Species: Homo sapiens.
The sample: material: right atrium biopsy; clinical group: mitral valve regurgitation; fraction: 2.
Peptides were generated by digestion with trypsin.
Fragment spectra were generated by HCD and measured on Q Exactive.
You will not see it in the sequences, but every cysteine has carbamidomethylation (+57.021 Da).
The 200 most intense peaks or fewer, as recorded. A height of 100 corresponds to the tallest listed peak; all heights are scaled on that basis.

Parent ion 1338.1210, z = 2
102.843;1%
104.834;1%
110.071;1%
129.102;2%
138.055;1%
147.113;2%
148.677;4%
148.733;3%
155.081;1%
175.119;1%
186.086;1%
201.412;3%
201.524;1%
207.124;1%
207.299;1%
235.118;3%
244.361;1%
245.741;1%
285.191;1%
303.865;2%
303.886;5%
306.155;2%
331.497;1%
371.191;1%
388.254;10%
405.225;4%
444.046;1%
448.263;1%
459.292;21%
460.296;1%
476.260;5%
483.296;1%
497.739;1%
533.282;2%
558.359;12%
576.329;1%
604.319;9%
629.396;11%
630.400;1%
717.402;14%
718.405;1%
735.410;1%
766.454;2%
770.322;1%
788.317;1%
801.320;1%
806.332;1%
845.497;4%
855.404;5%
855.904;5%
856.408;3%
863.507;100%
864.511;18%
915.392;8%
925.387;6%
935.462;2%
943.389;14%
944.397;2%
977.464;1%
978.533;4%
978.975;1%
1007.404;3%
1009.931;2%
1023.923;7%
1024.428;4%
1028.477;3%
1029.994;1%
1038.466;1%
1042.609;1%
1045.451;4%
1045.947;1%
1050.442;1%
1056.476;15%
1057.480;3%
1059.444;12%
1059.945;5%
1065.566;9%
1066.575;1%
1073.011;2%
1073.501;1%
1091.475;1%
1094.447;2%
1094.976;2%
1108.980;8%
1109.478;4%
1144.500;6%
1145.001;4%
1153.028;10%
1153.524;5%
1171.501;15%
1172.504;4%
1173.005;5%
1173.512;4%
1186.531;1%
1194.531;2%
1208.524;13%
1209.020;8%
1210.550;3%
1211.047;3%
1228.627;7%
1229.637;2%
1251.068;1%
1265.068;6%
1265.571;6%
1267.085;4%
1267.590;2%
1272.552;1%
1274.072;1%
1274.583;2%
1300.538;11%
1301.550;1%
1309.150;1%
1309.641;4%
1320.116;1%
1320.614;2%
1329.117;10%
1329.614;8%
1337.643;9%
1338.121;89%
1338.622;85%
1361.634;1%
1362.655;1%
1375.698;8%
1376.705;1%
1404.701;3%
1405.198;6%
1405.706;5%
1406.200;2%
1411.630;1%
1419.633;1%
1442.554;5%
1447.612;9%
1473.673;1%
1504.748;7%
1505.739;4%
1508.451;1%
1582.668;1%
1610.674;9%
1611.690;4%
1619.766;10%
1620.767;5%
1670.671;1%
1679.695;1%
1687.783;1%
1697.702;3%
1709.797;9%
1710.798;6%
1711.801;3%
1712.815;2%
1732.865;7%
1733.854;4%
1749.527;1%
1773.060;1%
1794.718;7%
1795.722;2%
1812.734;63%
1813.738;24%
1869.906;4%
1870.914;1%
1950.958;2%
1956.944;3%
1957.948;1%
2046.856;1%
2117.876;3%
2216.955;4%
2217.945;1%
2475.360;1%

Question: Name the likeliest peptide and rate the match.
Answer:
  AALDCSTSHLDEFYSDPHAVAGALK	almost certain, 99%

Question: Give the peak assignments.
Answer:
- imm H, 110.071
- y1-H2O, 129.102
- y1, 147.113
- internal-PH-CO, 207.124
- internal-PH, 235.118
- internal-PHA, 306.155
- b4, 371.191
- y4, 388.254
- internal-PHAV, 405.225
- y5, 459.292
- y5 13C, 460.296
- internal-PHAVA, 476.260
- internal-PHAVAG, 533.282
- y6, 558.359
- y7, 629.396
- y7 13C, 630.400
- y8, 766.454
- b8-H2O, 788.317
- b8, 806.332
- y9, 863.507
- y9 13C, 864.511
- a9, 915.392
- b9-H2O, 925.387
- y17²⁺, 935.462
- b9, 943.389
- b9 13C, 944.397
- y10, 978.533
- y18²⁺, 978.975
- b18²⁺, 1023.923
- b18²⁺ 13C, 1024.428
- a10, 1028.477
- b10-H2O, 1038.466
- b19-H2O²⁺, 1050.442
- b10, 1056.476
- b10 13C, 1057.480
- b19²⁺, 1059.444
- b19²⁺ 13C, 1059.945
- y11, 1065.566
- y11 13C, 1066.575
- y20²⁺, 1073.011
- b20²⁺, 1108.980
- b20²⁺ 13C, 1109.478
- b21²⁺, 1144.500
- b21²⁺ 13C, 1145.001
- y21²⁺, 1153.028
- y21²⁺ 13C, 1153.524
- b11, 1171.501
- b11 13C, 1172.504
- b11 13C2, 1173.512
- b23²⁺, 1208.524
- b23²⁺ 13C, 1209.020
- y22²⁺, 1210.550
- y22²⁺ 13C, 1211.047
- y12, 1228.627
- y12 13C, 1229.637
- b24²⁺, 1265.068
- b24²⁺ 13C, 1265.571
- y23²⁺, 1267.085
- y23²⁺ 13C, 1267.590
- a12, 1272.552
- b12, 1300.538
- b12 13C, 1301.550
- prec-H2O²⁺, 1329.117
- prec-H2O²⁺ 13C, 1329.614
- prec²⁺, 1338.121
- prec²⁺ 13C, 1338.622
- y13, 1375.698
- y13 13C, 1376.705
- b13, 1447.612
- y14, 1504.748
- y14 13C, 1505.739
- b14, 1610.674
- b14 13C, 1611.690
- y15, 1619.766
- y15 13C, 1620.767
- b15-H2O, 1679.695
- b15, 1697.702
- b16-H2O, 1794.718
- b16-H2O 13C, 1795.722
- b16, 1812.734
- b16 13C, 1813.738
- y17, 1869.906
- y17 13C, 1870.914
- y18, 1956.944
- y18 13C, 1957.948
- b18, 2046.856
- b19, 2117.876
- b20, 2216.955
- b20 13C, 2217.945